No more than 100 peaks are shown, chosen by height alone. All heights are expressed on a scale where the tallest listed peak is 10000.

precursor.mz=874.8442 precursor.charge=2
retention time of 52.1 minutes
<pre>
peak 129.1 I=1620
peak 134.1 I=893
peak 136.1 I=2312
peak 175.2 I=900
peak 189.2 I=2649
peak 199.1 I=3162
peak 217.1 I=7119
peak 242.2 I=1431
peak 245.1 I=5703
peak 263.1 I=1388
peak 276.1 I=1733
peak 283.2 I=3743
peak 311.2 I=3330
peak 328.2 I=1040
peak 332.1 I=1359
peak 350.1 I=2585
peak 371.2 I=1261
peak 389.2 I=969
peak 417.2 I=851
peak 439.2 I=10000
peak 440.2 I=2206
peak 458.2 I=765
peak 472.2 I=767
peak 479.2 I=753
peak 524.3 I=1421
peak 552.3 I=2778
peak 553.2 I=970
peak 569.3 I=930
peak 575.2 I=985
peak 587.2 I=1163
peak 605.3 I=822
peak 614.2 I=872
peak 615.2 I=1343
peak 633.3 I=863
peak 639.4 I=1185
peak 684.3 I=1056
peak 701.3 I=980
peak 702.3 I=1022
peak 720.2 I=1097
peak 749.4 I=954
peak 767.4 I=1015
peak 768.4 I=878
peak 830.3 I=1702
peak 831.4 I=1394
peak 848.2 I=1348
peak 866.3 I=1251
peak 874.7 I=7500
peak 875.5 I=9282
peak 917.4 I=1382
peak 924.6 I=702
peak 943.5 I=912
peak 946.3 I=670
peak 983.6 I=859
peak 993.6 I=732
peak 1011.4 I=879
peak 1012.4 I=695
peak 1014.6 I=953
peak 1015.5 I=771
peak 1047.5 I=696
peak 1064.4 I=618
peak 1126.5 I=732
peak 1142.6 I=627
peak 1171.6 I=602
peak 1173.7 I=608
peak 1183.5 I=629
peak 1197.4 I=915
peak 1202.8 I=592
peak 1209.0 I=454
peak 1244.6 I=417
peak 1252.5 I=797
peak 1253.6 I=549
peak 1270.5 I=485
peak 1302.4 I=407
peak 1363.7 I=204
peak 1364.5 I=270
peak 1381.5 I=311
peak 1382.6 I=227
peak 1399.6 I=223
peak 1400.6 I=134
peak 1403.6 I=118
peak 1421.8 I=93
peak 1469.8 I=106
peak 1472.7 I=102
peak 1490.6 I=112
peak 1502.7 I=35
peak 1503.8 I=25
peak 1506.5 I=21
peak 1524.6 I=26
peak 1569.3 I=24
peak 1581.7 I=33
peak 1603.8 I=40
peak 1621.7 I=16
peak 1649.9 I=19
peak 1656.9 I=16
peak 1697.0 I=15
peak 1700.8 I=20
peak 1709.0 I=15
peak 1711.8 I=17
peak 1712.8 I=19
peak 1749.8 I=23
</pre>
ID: YFQISQDEDGSESED 99%
Calculated monoisotopic mass: 1747.6697 Da | Precursor mass error: +2.4 ppm | Backbone bonds with an ion: 12 of 14 | Organism: Mus musculus | Neutral mass: 1747.674 Da
Interpreted peaks:
134.1 → y1
263.1 → y2
350.1 → y3
479.2 → y4
1197.4 → y11
311.2 → b2
439.2 → b3
552.3 → b4
639.4 → b5
767.4 → b6
1011.4 → b8
1126.5 → b9
1183.5 → b10
1270.5 → b11
1399.6 → b12
245.1 → y2-H2O
332.1 → y3-H2O
605.3 → y6-H2O
720.2 → y7-H2O
749.4 → b6-H2O
993.6 → b8-H2O
1252.5 → b11-H2O
1381.5 → b12-H2O
283.2 → a2
524.3 → a4
440.2 → b3 isotope
553.2 → b4 isotope
1012.4 → b8 isotope
1400.6 → b12 isotope

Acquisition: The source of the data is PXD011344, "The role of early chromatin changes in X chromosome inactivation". Organism: Mus musculus. The study examines the order of chromatin and transcription changes during X chromosome loss of activity, induced by doxycycline-driven Xist expression in female mouse embryonic stem cells. To find HDAC3 interaction partners, anti-FLAG immunoprecipitations from endogenously 3xFLAG-tagged HDAC3 cells were compared with untagged parental cells by label-free mass spectrometry, in five replicates each. The digesting enzyme was trypsin. Fragmentation by HCD; spectra measured on Orbitrap Fusion. Fragment tolerance: 0.5 m/z.